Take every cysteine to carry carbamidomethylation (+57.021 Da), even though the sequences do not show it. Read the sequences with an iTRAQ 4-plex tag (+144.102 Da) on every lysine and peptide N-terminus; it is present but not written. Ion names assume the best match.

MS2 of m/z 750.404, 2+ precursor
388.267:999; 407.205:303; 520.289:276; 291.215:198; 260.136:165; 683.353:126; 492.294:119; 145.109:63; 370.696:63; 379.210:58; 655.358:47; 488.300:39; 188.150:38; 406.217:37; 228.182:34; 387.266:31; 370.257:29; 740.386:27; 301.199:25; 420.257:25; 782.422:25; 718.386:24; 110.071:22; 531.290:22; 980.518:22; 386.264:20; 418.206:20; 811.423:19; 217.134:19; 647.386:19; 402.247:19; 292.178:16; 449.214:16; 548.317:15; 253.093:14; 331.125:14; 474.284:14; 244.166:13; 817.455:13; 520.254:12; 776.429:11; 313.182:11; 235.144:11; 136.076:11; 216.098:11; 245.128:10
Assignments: 291.215 [y1], 388.267 [y2], 718.386 [y5], 817.455 [y6], 980.518 [y7], 260.136 [b1], 407.205 [b2], 520.289 [b3], 683.353 [b4], 782.422 [b5], 370.257 [y2-H2O], 379.210 [a2], 492.294 [a3], 655.358 [a4], 216.098 [int SQ], 331.125 [int SQD], 136.076 [immonium Y], 145.109 [intact tag]
Leading candidate: DFIYVSQDPK - 99%
Calculated mass: 1498.7911 Da
Share of listed intensity explained: 80%
Backbone bonds with an ion: 7 of 9
From protein: Trifunctional enzyme subunit beta, mitochondrial (Hadhb, Q99JY0)
Protein's organism: Mus musculus

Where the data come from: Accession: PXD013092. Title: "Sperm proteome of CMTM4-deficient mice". The sample was sourced from Mus musculus. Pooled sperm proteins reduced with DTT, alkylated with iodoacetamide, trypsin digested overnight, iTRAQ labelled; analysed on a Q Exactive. Sample conditions: material: sperm; itraq mix: Cmtm4 knockout and wild type. The protease used was trypsin. The mass spectrometer used for acquisition was Q Exactive.